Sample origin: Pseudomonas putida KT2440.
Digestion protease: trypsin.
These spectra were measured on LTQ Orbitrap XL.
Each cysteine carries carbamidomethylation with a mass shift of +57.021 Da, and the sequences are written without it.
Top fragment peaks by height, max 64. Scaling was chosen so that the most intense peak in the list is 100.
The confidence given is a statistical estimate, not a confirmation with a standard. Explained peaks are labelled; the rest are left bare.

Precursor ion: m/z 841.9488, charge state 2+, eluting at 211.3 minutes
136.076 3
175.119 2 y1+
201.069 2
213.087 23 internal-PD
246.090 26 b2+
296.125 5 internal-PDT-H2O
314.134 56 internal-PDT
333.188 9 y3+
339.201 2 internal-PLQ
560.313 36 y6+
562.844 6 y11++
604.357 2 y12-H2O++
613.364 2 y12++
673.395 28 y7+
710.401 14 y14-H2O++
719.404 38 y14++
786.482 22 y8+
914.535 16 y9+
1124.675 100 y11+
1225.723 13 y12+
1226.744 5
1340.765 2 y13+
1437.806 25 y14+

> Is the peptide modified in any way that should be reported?
No, none to report.

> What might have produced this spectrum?
MNPDTPLQLLGGISAR
Confidence: 0.99

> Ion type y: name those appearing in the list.
y1, y3, y6, y7, y8, y9, y11, y12, y13 and y14.

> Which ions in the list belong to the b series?
b2.

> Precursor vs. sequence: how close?
The error is +0.5 ppm, given a calculated m/z of 841.9483.